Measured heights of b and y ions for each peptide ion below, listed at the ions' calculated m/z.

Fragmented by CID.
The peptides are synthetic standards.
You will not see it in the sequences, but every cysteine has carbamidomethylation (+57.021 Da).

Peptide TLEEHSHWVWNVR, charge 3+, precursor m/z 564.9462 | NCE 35
739.850|10000 = y11^2
574.310|3289 = y4
510.730|2932 = b8^2
673.378|2035 = y5
675.329|1334 = y10^2
610.807|1121 = y9^2
859.457|904 = y6
215.139|899 = b2
796.392|849 = y12^2
834.374|841 = b7
542.278|662 = y8^2
274.187|635 = y2
417.691|557 = b7^2
430.232|525 = y6^2
388.230|478 = y3
498.762|319 = y7^2
710.326|242 = b11^2
653.304|238 = b10^2
996.516|222 = y7
344.182|194 = b3
473.224|181 = b4
1083.548|143 = y8
697.315|129 = b6
175.119|103 = y1
759.860|87 = b12^2
1020.453|72 = b8
337.193|68 = y5^2
1119.522|59 = b9
287.658|46 = y4^2
305.645|25 = b5^2
1305.601|21 = b10
349.161|18 = b6^2
560.265|6 = b9^2
1220.607|6 = y9
194.619|5 = y3^2

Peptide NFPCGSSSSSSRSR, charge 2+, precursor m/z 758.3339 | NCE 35
750.288|10000 = b7
627.762|4543 = b12^2
627.778|4543 = y12^2
679.348|1279 = y6
1254.517|868 = b12
1254.549|868 = y12
701.312|728 = y13^2
262.119|404 = b2
262.151|404 = y2
499.237|329 = y10^2
940.444|241 = y9
924.352|241 = b9
505.284|214 = y4
1341.549|210 = b13
359.171|184 = b3
837.320|152 = b8
383.694|149 = y7^2
418.252|124 = y3
1098.416|92 = b11
1157.496|72 = y11
671.278|65 = b13^2
997.466|49 = y10
766.380|41 = y7
576.224|36 = b5

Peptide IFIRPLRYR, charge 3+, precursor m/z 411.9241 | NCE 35
560.841|10000 = y8^2
487.306|6226 = y7^2
448.795|2223 = b7^2
530.327|1777 = b8^2
530.345|1777 = b4
352.714|1161 = y5^2
374.244|1053 = b3
261.160|1039 = b2
607.367|860 = y4
175.119|678 = y1
338.182|592 = y2
704.420|481 = y5
430.764|338 = y6^2
494.283|286 = y3
304.187|124 = y4^2
247.645|121 = y3^2
627.398|70 = b5
314.202|59 = b5^2
740.482|46 = b6
265.676|40 = b4^2
896.583|5 = b7
169.595|5 = y2^2
1059.646|4 = b8

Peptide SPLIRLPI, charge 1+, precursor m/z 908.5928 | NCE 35
567.361|10000 = b5
680.445|4172 = b6
777.498|1255 = b7
298.176|1033 = b3
611.424|974 = y5
724.508|955 = y6
411.260|833 = b4
498.340|766 = y4
821.561|414 = y7
342.239|153 = y3

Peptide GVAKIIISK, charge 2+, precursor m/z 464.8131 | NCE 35
386.768|10000 = y7^2
573.397|6030 = y5
772.529|4998 = y7
695.481|3660 = b7
234.145|3298 = y2
701.492|3291 = y6
582.397|2527 = b6
436.302|2393 = y8^2
347.229|1846 = y3
782.513|1586 = b8
351.250|1197 = y6^2
157.097|1097 = b2
469.313|853 = b5
147.113|842 = y1
228.134|656 = b3
356.229|582 = b4
460.313|526 = y4
235.160|320 = b5^2
348.244|300 = b7^2
391.760|99 = b8^2
287.202|32 = y5^2
291.702|31 = b6^2
871.598|8 = y8
178.618|3 = b4^2

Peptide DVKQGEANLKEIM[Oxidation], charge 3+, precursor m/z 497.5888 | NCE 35
638.832|10000 = y11^2
536.275|4861 = y4
663.357|4045 = b12^2
478.246|3274 = b9^2
649.359|2350 = y5
382.205|1948 = y6^2
763.402|1718 = y6
166.053|1556 = y1
606.815|1549 = b11^2
417.723|1445 = y7^2
215.103|1371 = b2
657.320|1313 = b6
421.704|1300 = b8^2
364.682|1141 = b7^2
728.357|823 = b7
329.164|674 = b6^2
279.137|641 = y2
842.400|637 = b8
574.784|564 = y10^2
408.180|536 = y3
471.256|495 = b4
325.183|458 = y5^2
834.439|350 = y7
542.293|337 = b10^2
343.198|154 = b3
510.755|144 = y9^2
955.484|133 = b9
528.278|115 = b5
688.366|97 = y12^2
236.132|12 = b4^2
1212.622|8 = b11
172.102|7 = b3^2

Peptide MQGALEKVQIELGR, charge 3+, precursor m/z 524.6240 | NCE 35
260.106|10000 = b2
720.912|9731 = y13^2
592.854|8076 = y10^2
587.351|3740 = y5
628.372|3003 = y11^2
536.311|2859 = y9^2
474.267|2817 = y4
715.410|1986 = y6
388.165|1967 = b4
345.224|1750 = y3
317.128|1653 = b3
814.478|1155 = y7
630.292|1089 = b6
232.140|977 = y2
407.743|903 = y7^2
501.249|875 = b5
493.260|782 = b9^2
614.324|613 = b11^2
758.387|612 = b7
857.455|521 = b8
358.208|519 = y6^2
429.231|484 = b8^2
294.179|359 = y5^2
549.802|310 = b10^2
942.573|290 = y8
985.514|251 = b9
670.866|204 = b12^2
699.376|195 = b13^2
175.119|129 = y1
379.697|99 = b7^2
173.116|64 = y3^2
1071.616|59 = y9
237.637|52 = y4^2
1098.598|45 = b10
1227.640|5 = b11
1184.700|4 = y10